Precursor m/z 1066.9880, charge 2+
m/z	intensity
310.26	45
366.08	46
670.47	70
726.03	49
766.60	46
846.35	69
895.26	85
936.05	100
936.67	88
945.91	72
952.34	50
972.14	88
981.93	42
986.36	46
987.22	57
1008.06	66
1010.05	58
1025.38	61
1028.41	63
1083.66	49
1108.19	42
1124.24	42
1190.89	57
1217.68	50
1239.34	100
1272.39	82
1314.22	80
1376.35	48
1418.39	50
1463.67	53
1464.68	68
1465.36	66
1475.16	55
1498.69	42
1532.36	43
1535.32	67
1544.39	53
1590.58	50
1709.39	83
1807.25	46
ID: FDYAGGFHNVQQVSASDYK 90%
Mods: none | Mass error: +0.7 ppm | Source protein: Phytocyanin domain-containing protein (KP509_33G010800, A0A8T2QNU6) | Organism: Ceratopteris richardii | Precursor neutral mass: 2131.961 Da | Residues whose order the peaks leave open: F1-D2, Y3-H8, Q11-V13, S14-D17, Y18-K19
Matched peaks:
310.26	45	y2+
366.08	46	?
670.47	70	y6+
726.03	49	?
766.60	46	?
846.35	69	?
895.26	85	b8+
936.05	100	y17++
936.67	88	?
945.91	72	?
952.34	50	?
972.14	88	?
981.93	42	?
986.36	46	?
987.22	57	?
1008.06	66	?
1010.05	58	?
1025.38	61	y9+
1028.41	63	?
1083.66	49	?
1108.19	42	?
1124.24	42	y10+
1190.89	57	?
1217.68	50	?
1239.34	100	?
1272.39	82	?
1314.22	80	?
1376.35	48	?
1418.39	50	?
1463.67	53	b13+
1464.68	68	?
1465.36	66	?
1475.16	55	?
1498.69	42	?
1532.36	43	?
1535.32	67	?
1544.39	53	?
1590.58	50	?
1709.39	83	?
1807.25	46	?

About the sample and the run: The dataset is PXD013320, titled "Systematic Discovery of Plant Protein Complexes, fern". In terms of species, the sample is from Ceratopteris richardii. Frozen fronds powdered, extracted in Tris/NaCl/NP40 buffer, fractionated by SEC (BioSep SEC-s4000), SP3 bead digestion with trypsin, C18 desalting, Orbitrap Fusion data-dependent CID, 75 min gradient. Sample conditions: run type: fraction series; material: frond extract; extract: native extract, size exclusion chromatography. Proteins were proteolysed with trypsin. The measurements were made on Orbitrap Fusion. Expect fragment mass errors of up to 0.5 m/z.